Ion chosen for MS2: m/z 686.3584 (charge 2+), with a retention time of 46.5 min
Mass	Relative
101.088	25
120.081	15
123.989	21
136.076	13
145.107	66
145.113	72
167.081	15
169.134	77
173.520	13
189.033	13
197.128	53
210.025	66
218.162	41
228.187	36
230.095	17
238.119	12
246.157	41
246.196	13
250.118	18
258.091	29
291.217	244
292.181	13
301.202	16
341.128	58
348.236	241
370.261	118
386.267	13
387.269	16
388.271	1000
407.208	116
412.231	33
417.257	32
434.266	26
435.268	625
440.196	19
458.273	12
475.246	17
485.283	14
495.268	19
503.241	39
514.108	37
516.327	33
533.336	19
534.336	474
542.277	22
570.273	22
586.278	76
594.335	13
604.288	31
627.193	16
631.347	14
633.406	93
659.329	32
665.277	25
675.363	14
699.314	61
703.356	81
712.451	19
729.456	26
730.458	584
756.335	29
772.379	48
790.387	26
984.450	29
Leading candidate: (itraq4)-FDYEGLDPK(itraq4)
Certainty: very high, 99%
Modified residues: an iTRAQ 4-plex tag on the N-terminus and an iTRAQ 4-plex tag on K9
Intensity explained: 33%
Bonds covered: 7 of 8
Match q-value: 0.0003
From protein: Phosphoglucomutase-like protein 5 (PGM5, Q15124)
Observed mass: 1370.702 Da
Peak labels: y1 (291.217) | y2 (388.271) | b1 (292.181) | b2 (407.208) | b3 (570.273) | b4 (699.314) | b5 (756.335) | b7 (984.450) | y2-H2O (370.261) | y3-H2O (485.283) | a3 (542.277) | immonium F (120.081) | immonium Y (136.076)

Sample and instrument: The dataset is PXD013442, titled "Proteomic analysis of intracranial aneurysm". Sample species: Homo sapiens. Sample details: material: brain vessel tissue; groups in itraq mix: control and three intracranial aneurysm subgroups (pooled). Protease used: trypsin. Instrument: LTQ Orbitrap (fragmentation by HCD).